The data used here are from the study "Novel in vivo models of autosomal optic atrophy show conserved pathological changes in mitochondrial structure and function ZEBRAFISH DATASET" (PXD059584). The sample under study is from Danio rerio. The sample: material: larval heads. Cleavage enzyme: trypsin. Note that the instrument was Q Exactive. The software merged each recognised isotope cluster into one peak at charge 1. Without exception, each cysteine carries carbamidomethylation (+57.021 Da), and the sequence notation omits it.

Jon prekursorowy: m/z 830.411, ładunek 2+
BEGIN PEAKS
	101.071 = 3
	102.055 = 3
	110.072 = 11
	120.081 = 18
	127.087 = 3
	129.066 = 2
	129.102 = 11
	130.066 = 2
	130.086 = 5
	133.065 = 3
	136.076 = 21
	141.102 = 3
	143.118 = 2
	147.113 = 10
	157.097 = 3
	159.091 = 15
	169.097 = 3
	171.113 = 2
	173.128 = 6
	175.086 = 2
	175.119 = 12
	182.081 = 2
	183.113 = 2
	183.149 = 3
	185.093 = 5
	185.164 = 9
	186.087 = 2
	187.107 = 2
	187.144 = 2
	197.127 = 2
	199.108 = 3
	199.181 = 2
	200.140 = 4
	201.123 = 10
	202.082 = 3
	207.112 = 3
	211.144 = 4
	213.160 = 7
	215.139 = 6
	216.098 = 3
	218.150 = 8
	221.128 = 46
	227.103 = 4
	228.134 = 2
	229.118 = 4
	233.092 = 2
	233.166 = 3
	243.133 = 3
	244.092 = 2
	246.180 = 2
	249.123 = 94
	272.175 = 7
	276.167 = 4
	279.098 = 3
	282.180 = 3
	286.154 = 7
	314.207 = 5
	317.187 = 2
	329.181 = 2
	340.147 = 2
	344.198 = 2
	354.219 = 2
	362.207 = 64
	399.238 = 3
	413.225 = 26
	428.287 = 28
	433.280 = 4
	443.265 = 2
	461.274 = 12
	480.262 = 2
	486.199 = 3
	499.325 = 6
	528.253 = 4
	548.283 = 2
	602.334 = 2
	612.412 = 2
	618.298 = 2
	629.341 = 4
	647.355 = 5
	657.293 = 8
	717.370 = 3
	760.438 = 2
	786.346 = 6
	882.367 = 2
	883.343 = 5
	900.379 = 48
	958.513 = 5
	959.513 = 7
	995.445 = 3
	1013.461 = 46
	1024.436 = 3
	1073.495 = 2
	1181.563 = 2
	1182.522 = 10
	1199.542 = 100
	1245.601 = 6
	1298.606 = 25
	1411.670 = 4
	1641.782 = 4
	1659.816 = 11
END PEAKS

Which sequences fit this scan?
TFLVWINEEDHTR
Match probability: 0.99
Close rivals: none

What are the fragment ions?
102.055 = imm. E, 110.072 = imm. H, 120.081 = imm. F, 159.091 = imm. W, 175.119 = y1, 185.164 = internal LV-CO, 200.140 = internal IN-CO, 213.160 = internal LV, 216.098 = internal NE-CO, 221.128 = a2, 228.134 = internal IN, 244.092 = internal NE, 249.123 = b2, 276.167 = y2, 286.154 = internal VW, 344.198 = b3-H2O, 362.207 = b3, 399.238 = internal LVW, 413.225 = y3, 433.280 = a4, 443.265 = b4-H2O, 461.274 = b4, 528.253 = y4, 629.341 = b5-H2O, 647.355 = b5, 657.293 = y5, 760.438 = b6, 882.367 = y7-H2O, 900.379 = y7, 995.445 = y8-H2O, 1013.461 = y8, 1182.522 = y9-NH3, 1199.542 = y9, 1298.606 = y10, 1659.816 = parent

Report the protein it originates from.
Creatine kinase U-type, mitochondrial (ckmt1, Q7ZUN7), residues 258 to 270.

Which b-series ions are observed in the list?
b2, b3, b4, b5 and b6.

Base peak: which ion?
The peak at m/z 1199.542 is assigned to y9, which represents the last 9 residues (WINEEDHTR), charge 1+.